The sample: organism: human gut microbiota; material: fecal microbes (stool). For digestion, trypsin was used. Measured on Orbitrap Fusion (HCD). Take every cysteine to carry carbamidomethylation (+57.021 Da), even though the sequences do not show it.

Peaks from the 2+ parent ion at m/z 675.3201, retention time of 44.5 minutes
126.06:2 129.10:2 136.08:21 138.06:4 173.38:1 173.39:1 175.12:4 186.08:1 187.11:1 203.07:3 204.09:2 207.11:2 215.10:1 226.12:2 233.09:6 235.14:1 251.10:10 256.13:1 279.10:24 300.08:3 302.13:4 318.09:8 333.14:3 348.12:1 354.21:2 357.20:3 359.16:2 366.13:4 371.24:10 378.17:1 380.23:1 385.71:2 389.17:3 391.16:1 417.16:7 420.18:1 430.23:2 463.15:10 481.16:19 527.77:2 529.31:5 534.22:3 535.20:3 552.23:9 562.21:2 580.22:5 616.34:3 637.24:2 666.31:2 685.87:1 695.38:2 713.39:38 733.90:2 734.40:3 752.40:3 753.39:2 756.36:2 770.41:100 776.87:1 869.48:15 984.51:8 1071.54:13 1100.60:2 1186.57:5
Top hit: YN(deam)SDVGPSGTPVR
Probability correct: 0.99
PTMs: deamidation on N2; Molecular formula: C57H88N16O22; Precursor mass error: -0.2 ppm; Cleavages seen: 10 of 12; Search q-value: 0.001; Order not shown by the fragments: G9-T10, P11-V12
Assigned peaks:
* 175.12 = y1 +R
* 371.24 = y3 +PV
* 529.31 = y5 +GT
* 616.34 = y6 +S
* 713.39 = y7 +P
* 357.20 = y7(2+)
* 770.41 = y8 +G
* 385.71 = y8(2+)
* 869.48 = y9 +V
* 984.51 = y10 +D
* 1071.54 = y11 +S
* 1186.57 = y12 +N(deam)
* 279.10 = b2 +YN(deam)
* 366.13 = b3 +S
* 481.16 = b4 +D
* 580.22 = b5 +V
* 637.24 = b6 +G
* 354.21 = y3-17
* 695.38 = y7-18
* 752.40 = y8-18
* 753.39 = y8-17
* 348.12 = b3-18
* 463.15 = b4-18
* 562.21 = b5-18
* 251.10 = a2
* 552.23 = a5
* 666.31 = precursor-18(2+)
* 187.11 = internal DV-28
* 203.07 = internal N(deam)S
* 215.10 = internal DV
* 256.13 = internal GTP
* 300.08 = internal N(deam)SD-18
* 302.13 = internal SDV
* 318.09 = internal N(deam)SD
* 359.16 = internal SDVG
* 417.16 = internal N(deam)SDV
* 136.08 = immonium Y